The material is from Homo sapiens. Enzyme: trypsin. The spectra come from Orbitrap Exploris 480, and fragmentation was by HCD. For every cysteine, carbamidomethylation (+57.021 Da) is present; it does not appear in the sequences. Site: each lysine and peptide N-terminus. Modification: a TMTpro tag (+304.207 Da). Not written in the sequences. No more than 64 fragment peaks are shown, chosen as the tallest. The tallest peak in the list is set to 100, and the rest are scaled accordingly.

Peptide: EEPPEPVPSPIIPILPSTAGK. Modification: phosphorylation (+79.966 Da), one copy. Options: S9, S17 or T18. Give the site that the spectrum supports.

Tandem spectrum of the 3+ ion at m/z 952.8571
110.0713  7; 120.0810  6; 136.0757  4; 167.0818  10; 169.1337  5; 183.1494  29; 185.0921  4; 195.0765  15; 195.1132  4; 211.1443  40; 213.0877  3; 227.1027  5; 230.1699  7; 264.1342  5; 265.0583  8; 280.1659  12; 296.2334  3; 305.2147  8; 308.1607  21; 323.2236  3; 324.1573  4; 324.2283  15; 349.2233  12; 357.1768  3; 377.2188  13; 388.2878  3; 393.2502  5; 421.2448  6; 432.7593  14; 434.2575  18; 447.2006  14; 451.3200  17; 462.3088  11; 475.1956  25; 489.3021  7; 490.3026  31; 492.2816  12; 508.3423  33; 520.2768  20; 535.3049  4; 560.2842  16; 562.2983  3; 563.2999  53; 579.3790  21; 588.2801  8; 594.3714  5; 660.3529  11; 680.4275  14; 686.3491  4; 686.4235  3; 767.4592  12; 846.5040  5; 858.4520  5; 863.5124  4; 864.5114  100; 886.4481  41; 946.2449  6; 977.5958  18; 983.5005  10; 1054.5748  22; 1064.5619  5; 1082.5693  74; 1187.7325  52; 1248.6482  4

The ion evidence from y6+ at 864.5114, y7+ at 977.5958 and y9+ at 1187.7325 matches a modified S9 and not a modification on S17. Ion(s) y6+ at 864.5114, y7+ at 977.5958 and y9+ at 1187.7325: match for S9, no match for T18. Position of the modification: S9. Written out: EEPPEPVPS[Phospho]PIIPILPSTAGK.

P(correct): 99%
Peak labels: 451.32 = y1+ | 508.34 = y2+ | 579.38 = y3+ | 680.43 = y4+ | 767.46 = y5+ | 864.51 = y6+ | 432.76 = y6++ | 977.60 = y7+ | 489.30 = y7++ | 1187.73 = y9+ | 594.37 = y9++ | 434.26 = b1+ | 563.30 = b2+ | 660.35 = b3+ | 886.45 = b5+ | 983.50 = b6+ | 1082.57 = b7+ | 846.50 = y6-H2O+ | 1064.56 = b7-H2O+ | 1248.65 = b9-H3PO4+ | 535.30 = a2+ | 858.45 = a5+ | 1054.57 = a7+ | 167.08 = PS-H2O internal | 183.15 = PI-CO internal | 185.09 = PS internal | 195.11 = PP internal | 211.14 = PI internal | 227.10 = EP internal | 265.06 = PS[Phospho] internal | 324.16 = EPP internal | 324.23 = PII internal | 357.18 = PSTA internal | 475.20 = PS[Phospho]PI internal | 520.28 = PPEPV internal | 588.28 = PS[Phospho]PII internal | 305.21 = cleaved tag